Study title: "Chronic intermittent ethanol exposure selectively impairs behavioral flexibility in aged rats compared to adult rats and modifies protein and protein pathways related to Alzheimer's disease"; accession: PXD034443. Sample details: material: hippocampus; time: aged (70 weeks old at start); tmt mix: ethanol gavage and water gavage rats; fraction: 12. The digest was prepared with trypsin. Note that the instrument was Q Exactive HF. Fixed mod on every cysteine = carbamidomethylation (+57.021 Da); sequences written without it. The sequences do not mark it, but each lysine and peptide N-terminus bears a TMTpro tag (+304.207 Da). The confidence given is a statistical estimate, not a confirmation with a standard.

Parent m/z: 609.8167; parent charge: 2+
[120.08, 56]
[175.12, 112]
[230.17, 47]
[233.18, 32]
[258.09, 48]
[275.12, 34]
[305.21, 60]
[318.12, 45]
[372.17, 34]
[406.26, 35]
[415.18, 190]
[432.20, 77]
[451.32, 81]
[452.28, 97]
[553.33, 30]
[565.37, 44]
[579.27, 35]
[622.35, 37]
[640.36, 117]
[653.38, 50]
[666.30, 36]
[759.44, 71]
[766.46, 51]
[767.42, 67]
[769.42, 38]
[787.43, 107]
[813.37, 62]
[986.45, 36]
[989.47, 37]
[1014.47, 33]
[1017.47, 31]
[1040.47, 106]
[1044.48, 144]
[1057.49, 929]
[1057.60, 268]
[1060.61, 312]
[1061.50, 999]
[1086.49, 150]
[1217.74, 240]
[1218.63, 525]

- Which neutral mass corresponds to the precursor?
  1217.619 Da, calculated as (m/z − 1.00728) × 2.

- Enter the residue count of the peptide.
  It contains 7 residues.

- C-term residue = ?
  Arginine (R).

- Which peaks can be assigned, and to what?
  120.08: immonium F, 175.12: y1, 305.21: intact tag, 318.12: y2-NH3, 406.26: b1, 415.18: y3-NH3, 432.20: y3, 553.33: b2, 579.27: y4, 622.35: b3-H2O, 640.36: b3, 666.30: y5, 759.44: a4, 769.42: b4-H2O, 787.43: b4, 813.37: y6, 1218.63: precursor

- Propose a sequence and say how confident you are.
  1. TFSFPCR 0.99

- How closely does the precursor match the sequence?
  Calculated m/z 609.8167 implies an error of +0.1 ppm.